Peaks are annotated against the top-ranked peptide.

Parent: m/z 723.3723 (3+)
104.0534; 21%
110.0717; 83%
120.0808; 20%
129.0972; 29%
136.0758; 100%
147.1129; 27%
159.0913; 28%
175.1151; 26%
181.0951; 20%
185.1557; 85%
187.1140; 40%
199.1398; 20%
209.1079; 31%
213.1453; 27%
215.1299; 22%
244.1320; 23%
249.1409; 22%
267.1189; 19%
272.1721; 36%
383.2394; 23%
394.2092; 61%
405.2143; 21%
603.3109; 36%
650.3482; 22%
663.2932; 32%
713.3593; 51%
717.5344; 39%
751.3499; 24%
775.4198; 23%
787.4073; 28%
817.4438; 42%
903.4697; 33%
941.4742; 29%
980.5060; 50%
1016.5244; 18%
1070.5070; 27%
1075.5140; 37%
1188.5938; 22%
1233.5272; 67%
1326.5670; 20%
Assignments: 110.07 immonium H | 136.08 immonium Y | 272.17 y2 | 603.31 y5 | 817.44 y7 | 980.51 y8 | 1075.51 b11 | 1188.59 b12
Best hit: HVAPQLGEGDALYTITTEPR (prob. 90%)
Modifications: none
Share of listed intensity explained: 29%
Bond coverage: 5 of 19
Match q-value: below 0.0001
Protein's organism: Gallus gallus
Order taken from the database: H1-A11, T14-I15, T16-E18, P19-R20

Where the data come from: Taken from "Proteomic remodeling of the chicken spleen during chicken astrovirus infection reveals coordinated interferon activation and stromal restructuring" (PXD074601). Sample source (organism): Gallus gallus. Sample conditions: strain: specific-pathogen-free White Leghorn; material: spleen; time: 4 days post-infection. Digest: trypsin. Instrument: Q Exactive.